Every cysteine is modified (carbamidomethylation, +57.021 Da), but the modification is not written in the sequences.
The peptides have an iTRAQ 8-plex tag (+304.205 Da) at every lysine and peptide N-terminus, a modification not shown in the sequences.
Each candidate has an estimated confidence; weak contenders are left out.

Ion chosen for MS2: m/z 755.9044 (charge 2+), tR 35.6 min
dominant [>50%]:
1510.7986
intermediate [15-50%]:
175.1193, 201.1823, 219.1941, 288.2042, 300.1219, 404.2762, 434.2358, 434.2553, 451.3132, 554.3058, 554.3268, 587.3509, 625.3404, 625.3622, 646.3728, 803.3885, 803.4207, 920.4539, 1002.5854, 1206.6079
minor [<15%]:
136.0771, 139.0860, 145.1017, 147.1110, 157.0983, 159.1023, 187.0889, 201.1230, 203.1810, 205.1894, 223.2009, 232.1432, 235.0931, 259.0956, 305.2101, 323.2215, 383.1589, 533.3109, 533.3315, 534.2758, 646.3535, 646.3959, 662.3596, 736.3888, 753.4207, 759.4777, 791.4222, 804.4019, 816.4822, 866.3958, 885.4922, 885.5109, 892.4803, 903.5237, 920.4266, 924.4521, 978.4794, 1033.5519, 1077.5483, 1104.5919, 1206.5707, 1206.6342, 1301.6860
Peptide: EVFEDAVEIR
Probability: 99%
Molecular formula: C60[13C]7H107N16[15N]O22
Precursor error: -2.6 ppm
Matched intensity: 27%
Cleavages seen: 5 of 9
Observed mass: 1509.794 Da
Assigned peaks:
175.1193	y1 +R
288.2042	y2 +I
587.3509	y5 +AVE
978.4794	y8 +FED
1077.5483	y9 +V
434.2553	b1 +E
533.3315	b2 +V
924.4521	b5 +FED
791.4222	b4-H2O
1510.7986	precursor
305.2101	intact tag

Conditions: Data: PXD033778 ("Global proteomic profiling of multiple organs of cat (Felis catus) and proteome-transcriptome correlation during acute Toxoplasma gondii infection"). The sample originates from Felis catus. Conditions of this sample: time: 7 days post-infection. Digestion protease: trypsin. Data were collected on TripleTOF 5600.